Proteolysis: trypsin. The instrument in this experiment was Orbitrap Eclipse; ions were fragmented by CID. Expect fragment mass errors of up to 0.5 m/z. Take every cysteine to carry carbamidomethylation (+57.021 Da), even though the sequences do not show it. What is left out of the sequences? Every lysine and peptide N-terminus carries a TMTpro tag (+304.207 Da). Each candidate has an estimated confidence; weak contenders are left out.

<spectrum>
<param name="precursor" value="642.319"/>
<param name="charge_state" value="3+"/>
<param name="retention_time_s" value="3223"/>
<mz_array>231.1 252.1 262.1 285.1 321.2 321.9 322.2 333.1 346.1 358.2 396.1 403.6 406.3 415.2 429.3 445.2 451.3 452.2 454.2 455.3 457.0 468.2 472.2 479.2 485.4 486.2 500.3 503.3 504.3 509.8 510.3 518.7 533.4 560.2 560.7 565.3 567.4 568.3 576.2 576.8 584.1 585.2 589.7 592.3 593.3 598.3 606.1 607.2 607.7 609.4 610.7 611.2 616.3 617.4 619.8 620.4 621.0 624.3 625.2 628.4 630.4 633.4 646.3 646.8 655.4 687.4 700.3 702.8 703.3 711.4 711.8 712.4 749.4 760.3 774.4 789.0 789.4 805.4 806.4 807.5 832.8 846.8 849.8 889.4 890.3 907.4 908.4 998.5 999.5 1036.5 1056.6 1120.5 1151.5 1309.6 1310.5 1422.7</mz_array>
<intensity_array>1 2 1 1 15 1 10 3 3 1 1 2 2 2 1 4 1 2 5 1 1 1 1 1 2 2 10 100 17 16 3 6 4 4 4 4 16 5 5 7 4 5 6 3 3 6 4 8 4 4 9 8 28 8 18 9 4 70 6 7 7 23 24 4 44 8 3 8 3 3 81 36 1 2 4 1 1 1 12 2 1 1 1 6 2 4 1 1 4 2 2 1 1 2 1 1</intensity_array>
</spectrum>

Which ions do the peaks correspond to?
  503.3 y5
  616.3 y6 +L
  687.4 y7 +A
  774.4 y8 +S
  445.2 y9 2+ +D
  509.8 y10 2+ +E
  560.2 y11 2+ +T
  624.3 y12 2+ +E
  533.4 b2 +DI
  620.4 b3 +S
  806.4 b5 +GE
  907.4 b6 +T
  1151.5 b8 +ED
  619.8 b9 2+ +S
  1309.6 b10 +A
  655.4 b10 2+
  1422.7 b11 +L
  711.8 b11 2+
  598.3 y6-H2O
  567.4 b8-H2O 2+
  610.7 b9-H2O 2+
  646.3 b10-H2O 2+
  702.8 b11-H2O 2+
  592.3 a3
  504.3 y5 iso1
  617.4 y6 iso1
  807.5 b5 iso1
  908.4 b6 iso1
  1310.5 b10 iso1

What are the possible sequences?
  DISGETEDSALPGSSR | confident

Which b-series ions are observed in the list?
b2, b3, b5, b6, b8, b9, b10 and b11.